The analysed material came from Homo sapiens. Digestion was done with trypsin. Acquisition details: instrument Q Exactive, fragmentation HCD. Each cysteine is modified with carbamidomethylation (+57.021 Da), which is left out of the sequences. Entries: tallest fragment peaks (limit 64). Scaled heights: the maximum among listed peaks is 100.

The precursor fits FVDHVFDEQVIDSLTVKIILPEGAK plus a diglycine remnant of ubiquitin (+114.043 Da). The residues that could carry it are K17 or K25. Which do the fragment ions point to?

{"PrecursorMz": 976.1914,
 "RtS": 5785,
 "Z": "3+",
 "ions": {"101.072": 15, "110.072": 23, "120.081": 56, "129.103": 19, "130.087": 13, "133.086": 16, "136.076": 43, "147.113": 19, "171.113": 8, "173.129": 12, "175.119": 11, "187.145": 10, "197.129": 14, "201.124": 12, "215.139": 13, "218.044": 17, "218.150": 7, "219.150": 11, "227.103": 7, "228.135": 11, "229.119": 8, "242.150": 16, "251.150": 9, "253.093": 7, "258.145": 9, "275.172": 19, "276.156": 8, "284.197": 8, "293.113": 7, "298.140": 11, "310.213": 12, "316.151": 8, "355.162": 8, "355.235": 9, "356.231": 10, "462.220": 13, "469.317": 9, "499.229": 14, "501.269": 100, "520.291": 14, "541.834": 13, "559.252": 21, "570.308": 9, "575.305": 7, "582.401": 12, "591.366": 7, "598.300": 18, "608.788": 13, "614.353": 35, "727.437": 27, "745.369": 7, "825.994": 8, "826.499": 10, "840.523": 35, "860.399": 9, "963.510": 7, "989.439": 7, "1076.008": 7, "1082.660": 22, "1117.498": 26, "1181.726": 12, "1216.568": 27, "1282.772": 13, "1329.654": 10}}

The peptide is FVDHVFDEQVIDSLTVK[+114.0429]IILPEGAK; the site is K17. y5 at 501.269, y6 at 614.353 and y8 at 840.523: consistent with K17, not with K25.

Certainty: 99%
Fragment assignments: 147.113 y1 +K; 218.150 y2 +A; 275.172 y3 +G; 501.269 y5 +PE; 614.353 y6 +L; 727.437 y7 +I; 840.523 y8 +I; 1082.660 y9 +K[+114.0429]; 541.834 y9^2; 1181.726 y10 +V; 591.366 y10^2; 1282.772 y11 +T; 499.229 b4; 598.300 b5 +V; 745.369 b6 +F; 860.399 b7 +D; 989.439 b8 +E; 1117.498 b9 +Q; 559.252 b9^2; 1216.568 b10 +V; 608.788 b10^2; 1329.654 b11 +I; 129.103 y1-H2O; 130.087 y1-NH3; 201.124 y2-NH3; 258.145 y3-NH3; 219.150 a2; 570.308 a5; 187.145 LT-CO internal; 197.129 LT-H2O internal; 215.139 LT internal; 227.103 PE internal; 228.135 QV internal; 229.119 ID internal; 253.093 DH internal; 298.140 IDS-H2O internal; 316.151 IDS internal; 355.162 PEGA internal; 356.231 K[+114.0429]I internal; 469.317 K[+114.0429]II internal; 582.401 K[+114.0429]IIL internal; 101.072 immonium Q; 110.072 immonium H; 120.081 immonium F